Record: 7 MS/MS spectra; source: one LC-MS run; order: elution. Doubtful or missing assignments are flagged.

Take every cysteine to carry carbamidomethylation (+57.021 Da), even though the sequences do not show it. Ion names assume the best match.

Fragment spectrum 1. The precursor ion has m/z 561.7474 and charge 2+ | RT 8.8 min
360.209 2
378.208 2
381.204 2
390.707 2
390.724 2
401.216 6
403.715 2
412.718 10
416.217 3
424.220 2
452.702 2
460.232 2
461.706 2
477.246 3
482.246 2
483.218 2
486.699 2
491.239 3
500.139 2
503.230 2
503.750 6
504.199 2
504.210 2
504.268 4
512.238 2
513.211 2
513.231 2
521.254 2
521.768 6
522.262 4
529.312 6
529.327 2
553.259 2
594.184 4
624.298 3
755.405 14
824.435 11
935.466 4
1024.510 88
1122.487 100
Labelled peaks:
378.208 y6^2
401.216 y3
412.718 y7-H3PO4^2
452.702 y7-H2O^2
461.706 y7^2
529.312 y4
594.184 b5
624.298 b6-H3PO4
755.405 y6
824.435 y7-H3PO4
1122.487 prec
ID: AES(ph)PEKPER
P(correct): 0.99
Other candidates: n/a
Matched intensity: 50%
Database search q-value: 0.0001
From protein: Homeobox protein MSX-1 (MSX1, P28360)
Protein positions: 134-142

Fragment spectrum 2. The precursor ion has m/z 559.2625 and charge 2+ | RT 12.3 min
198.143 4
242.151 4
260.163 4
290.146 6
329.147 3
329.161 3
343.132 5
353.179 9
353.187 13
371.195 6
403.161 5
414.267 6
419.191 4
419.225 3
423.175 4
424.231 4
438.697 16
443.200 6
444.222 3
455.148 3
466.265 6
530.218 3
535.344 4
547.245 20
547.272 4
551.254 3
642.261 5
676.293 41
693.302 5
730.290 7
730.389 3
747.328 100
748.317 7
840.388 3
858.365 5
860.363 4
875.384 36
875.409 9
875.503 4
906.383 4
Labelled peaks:
242.151 internal-LQ
290.146 y2
329.147 internal-QAE
353.179 b3-H2O
371.195 b3
419.191 y3
530.218 y4-NH3
547.245 y4
676.293 y5
730.290 y6-NH3
747.328 y6
858.365 y7-NH3
875.384 y7
ID: ELQAEQEDR
P(correct): 0.99
Other candidates: n/a
Matched intensity: 63%
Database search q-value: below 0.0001
From protein: Vigilin (HDLBP, Q00341)
Protein positions: 1040-1048

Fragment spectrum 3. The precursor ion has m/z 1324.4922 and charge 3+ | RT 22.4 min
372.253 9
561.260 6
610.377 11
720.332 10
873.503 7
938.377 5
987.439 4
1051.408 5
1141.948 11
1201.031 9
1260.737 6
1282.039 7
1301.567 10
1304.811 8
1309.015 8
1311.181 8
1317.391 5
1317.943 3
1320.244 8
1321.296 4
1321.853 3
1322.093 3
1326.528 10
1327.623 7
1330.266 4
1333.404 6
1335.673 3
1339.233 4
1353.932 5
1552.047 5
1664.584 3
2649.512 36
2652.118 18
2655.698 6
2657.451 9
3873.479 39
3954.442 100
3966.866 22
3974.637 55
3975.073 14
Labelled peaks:
561.260 y4
987.439 b8
1051.408 y8
1664.584 y26^2
ID: EKQEEEVDY(ph)ESEEEEEREGEENDDEDMQEER
P(correct): 0.45
Other candidates: EKQEEEVDYES(ph)EEEEEREGEENDDEDMQEER (0.15)

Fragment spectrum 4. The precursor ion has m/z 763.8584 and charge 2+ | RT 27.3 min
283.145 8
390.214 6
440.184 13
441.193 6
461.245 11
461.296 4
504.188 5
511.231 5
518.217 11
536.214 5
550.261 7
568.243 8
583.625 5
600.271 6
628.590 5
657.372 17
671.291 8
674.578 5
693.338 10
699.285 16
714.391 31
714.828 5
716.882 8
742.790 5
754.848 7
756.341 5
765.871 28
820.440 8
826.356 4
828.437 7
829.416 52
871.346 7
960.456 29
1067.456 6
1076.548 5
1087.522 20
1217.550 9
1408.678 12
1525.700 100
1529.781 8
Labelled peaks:
283.145 a2
390.214 y4
440.184 b3
461.245 y5
568.243 b4
657.372 y7
671.291 a5
699.285 b5
714.391 y8
828.437 y9
ID: FYEQMNGPVAGASR
P(correct): 0.99
Other candidates: n/a
Matched intensity: 24%
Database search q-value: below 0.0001
From protein: Elongation factor 1-delta (EEF1D, P29692)
Protein positions: 25-38

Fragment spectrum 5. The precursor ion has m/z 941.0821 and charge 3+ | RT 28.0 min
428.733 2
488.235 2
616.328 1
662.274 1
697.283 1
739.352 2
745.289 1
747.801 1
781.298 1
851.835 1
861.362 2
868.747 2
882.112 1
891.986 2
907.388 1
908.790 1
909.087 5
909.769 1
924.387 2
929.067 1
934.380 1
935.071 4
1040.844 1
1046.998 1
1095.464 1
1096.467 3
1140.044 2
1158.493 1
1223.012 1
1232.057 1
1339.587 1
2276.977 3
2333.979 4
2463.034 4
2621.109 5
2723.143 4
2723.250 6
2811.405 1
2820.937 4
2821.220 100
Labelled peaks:
488.235 b5
662.274 y12^2
851.835 y15^2
907.388 b10
935.071 prec-H2O^3
1095.464 y20^2
1158.493 y22-H2O^2
1223.012 y23-H2O^2
2276.977 y21
2333.979 y22
2463.034 y23
2621.109 y25
2821.220 prec
ID: VTGTEGSSSTLVDYTS(ph)TSSTGGS(ph)PVRK
P(correct): 0.20
Other candidates: VTGTEGSSSTLVDYTSTSS(ph)TGGS(ph)PVRK (0.15); VTGTEGSSSTLVDYTSTS(ph)STGGS(ph)PVRK (0.15); VTGTEGSSSTLVDYTST(ph)SSTGGS(ph)PVRK (0.05)

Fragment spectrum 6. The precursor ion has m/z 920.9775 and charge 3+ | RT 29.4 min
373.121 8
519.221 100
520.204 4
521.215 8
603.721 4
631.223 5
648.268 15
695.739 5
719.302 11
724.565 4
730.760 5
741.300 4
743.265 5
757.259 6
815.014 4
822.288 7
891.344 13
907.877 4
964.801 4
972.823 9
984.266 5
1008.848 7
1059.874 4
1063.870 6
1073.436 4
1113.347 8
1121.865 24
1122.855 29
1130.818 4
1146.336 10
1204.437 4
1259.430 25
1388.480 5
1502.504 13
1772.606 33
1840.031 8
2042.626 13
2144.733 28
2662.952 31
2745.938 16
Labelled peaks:
373.121 internal-PCD
519.221 y4
648.268 y5
719.302 y6
822.288 b14-H3PO4^2
891.344 y8
972.823 b17-H3PO4^2
1059.874 y19^2
1121.865 b19^2
1146.336 b9
1204.437 y11-H3PO4
1259.430 b10
1388.480 b11
1502.504 y13
1772.606 b15-H3PO4
2042.626 b17
2144.733 b19-H3PO4
ID: DHFY(ph)SDDDAIEADS(ph)EGDAEPCDK
P(correct): 0.90
Other candidates: n/a
Matched intensity: 64%
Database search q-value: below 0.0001
From protein: RRP15-like protein (RRP15, Q9Y3B9)
Protein positions: 54-76

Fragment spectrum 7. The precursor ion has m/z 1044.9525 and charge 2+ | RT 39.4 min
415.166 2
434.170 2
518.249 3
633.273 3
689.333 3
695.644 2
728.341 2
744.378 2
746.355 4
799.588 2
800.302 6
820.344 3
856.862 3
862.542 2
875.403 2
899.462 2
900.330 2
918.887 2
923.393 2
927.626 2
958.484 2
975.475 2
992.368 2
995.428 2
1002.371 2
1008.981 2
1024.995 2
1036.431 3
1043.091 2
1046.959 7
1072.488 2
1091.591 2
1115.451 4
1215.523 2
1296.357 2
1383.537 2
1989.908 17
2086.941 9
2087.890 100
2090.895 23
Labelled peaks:
633.273 b6
728.341 b7-H2O
746.355 b7
800.302 y6
875.403 b8
1036.431 prec-NH3^2
1115.451 y9
ID: SDTEISLEVTDVEES(ph)VEK
P(correct): 0.90
Other candidates: n/a
Matched intensity: 10%
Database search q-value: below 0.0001
From protein: Rab proteins geranylgeranyltransferase component A 2 (CHML, P26374)
Protein positions: 161-178

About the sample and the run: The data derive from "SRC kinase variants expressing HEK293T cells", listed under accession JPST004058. The analysed material came from Homo sapiens. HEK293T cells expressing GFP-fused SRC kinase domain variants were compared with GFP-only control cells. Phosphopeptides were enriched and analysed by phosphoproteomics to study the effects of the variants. The sample: strain: HEK293T; material: cell lysate; extract: TiO2 phosphopeptide enrichment; genotype: GFP only (control). Digestion of the proteins employed trypsin.